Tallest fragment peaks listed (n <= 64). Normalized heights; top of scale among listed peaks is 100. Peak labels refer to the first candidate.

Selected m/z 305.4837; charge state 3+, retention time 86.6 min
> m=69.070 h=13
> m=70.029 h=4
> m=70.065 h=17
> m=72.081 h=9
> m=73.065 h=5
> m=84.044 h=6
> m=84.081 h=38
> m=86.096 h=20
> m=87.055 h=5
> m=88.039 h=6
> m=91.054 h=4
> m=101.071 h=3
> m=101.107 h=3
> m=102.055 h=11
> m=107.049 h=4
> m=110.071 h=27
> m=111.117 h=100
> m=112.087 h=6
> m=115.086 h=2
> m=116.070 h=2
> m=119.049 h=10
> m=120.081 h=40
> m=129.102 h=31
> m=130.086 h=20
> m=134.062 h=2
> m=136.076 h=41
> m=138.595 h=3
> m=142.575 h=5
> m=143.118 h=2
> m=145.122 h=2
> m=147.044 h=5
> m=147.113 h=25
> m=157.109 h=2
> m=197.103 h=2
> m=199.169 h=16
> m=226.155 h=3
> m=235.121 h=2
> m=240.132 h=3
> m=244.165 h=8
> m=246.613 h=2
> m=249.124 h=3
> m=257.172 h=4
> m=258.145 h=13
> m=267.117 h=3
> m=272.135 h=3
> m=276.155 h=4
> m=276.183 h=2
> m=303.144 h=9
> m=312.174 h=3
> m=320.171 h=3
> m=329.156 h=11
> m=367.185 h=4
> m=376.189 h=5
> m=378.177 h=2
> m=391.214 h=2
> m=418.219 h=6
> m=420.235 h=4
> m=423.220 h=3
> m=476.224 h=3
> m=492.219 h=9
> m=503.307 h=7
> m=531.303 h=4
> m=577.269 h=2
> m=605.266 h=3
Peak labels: 84.044 imm E-H2O | 84.081 imm K-NH3 | 88.039 imm D | 101.107 imm K | 102.055 imm E | 112.087 imm R-NH3 | 120.081 imm F | 129.102 y1-H2O | 130.086 y1-NH3 | 136.076 imm Y | 147.113 y1 | 246.613 b4^2 | 258.145 y2-H2O | 276.155 y2 | 303.144 b2-NH3 | 320.171 b2 | 329.156 internal RGD | 367.185 y6-H2O^2 | 376.189 y6^2 | 423.220 y3 | 476.224 internal RGDF | 492.219 b4
First choice: YRGDFEK
Confidence: high
PTMs: none | Elemental formula: C41H59N11O13 | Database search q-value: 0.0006 | Observed mass: 913.429 Da | Residues whose order the peaks leave open: G3-D4

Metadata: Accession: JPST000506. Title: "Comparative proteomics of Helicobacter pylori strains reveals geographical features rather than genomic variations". Experimental condition: organism: Helicobacter pylori. Peptides were generated by digestion with trypsin.